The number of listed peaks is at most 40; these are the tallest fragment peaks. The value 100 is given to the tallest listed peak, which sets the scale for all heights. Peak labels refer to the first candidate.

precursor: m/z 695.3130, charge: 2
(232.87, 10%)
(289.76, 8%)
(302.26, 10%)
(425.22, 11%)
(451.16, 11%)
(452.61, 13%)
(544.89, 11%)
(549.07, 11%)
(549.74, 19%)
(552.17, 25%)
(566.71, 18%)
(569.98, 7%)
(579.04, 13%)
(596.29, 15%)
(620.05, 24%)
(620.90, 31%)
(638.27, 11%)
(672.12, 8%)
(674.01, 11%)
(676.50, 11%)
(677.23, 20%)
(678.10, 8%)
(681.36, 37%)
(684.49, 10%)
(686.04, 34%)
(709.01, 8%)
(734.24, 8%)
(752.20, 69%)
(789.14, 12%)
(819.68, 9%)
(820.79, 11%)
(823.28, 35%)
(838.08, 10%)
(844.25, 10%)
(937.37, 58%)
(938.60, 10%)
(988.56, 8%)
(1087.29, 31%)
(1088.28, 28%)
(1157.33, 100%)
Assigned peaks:
mz,ion
451.16,y3
552.17,y4
681.36,y5
752.20,y6
823.28,y7
937.37,y8
1157.33,y10
232.87,b2
638.27,b6
709.01,b7
838.08,b8
734.24,y6-H2O
569.98,y10-H2O++
549.07,b5-H2O
620.05,b6-H2O
425.22,a4
686.04,prec-H2O++
Candidates, best first:
* TMGYNAAETFER, 99%
Modifications: none
Share of listed intensity explained: 59%
Cleavages seen: 7 of 11
From protein: HPr kinase/phosphorylase (hprK, A0A2T5IMG9)
Protein positions: 287-298
Species: Trichococcus patagoniensis
Neutral mass: 1388.611 Da
Order taken from the database: T1-M2, G3-Y4, F10-R12

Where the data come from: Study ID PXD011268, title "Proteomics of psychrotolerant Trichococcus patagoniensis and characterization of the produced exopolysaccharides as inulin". In terms of species, the sample is from Trichococcus patagoniensis. Sample details: strain: DSM 18806T; material: cells; treatment: growth at 0 °C; extract: French press lysate, in-gel tryptic digest; fraction: gel slice c. The proteins were cleaved with trypsin. MS instrument: LTQ Orbitrap | fragmentation: CID. Fragments were measured at unit resolution, so match them within 0.5 m/z.